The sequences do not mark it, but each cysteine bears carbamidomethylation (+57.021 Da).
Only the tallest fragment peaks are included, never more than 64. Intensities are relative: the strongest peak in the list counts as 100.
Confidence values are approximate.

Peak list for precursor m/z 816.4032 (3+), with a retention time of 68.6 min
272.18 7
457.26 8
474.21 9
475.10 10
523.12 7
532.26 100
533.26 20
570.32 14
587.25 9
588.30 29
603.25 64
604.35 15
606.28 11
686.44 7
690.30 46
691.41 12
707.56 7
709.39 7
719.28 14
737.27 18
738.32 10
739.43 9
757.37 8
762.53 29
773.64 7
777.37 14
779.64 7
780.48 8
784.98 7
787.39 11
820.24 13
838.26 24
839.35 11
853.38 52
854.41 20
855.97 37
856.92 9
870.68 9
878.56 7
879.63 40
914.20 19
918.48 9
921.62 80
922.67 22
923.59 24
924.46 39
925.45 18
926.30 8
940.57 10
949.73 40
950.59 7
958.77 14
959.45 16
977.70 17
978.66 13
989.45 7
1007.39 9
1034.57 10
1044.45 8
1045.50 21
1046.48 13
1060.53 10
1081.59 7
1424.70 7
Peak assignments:
  272.18 y2
  532.26 y4
  603.25 y5
  690.30 y6
  853.38 y7
  924.46 y8
  707.56 y13 2+
  757.37 y14 2+
  855.97 y16 2+
  921.62 y17 2+
  606.28 b5
  737.27 b6
  838.26 b7
  1034.57 b9
  1424.70 b13
  762.53 b14 2+
  879.63 b16 2+
  958.77 b18 2+
  1007.39 b19 2+
  475.10 b4-H2O
  588.30 b5-H2O
  719.28 b6-H2O
  949.73 b18-H2O 2+
  709.39 a6
  533.26 y4 isotope
  604.35 y5 isotope
  691.41 y6 isotope
  738.32 b6 isotope
  839.35 b7 isotope
  854.41 y7 isotope
  925.45 y8 isotope
Sequences that fit:
* EVYTIMTPVFGEGVAYSAPYPR [99%]
Modifications: none; Monoisotopic mass: 2446.1879 Da; Intensity explained: 69%; Cleavages seen: 13 of 21; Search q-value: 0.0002; Measured neutral mass: 2446.188 Da

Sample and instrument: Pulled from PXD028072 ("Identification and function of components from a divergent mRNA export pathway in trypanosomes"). Sample organism: Trypanosoma cruzi Dm28c. Experimental condition: strain: Dm28c; genotype: wild type. Proteolysis: trypsin. Acquisition instrument: LTQ Orbitrap XL ETD. Fragment masses are of low resolution, good to about 0.5 m/z.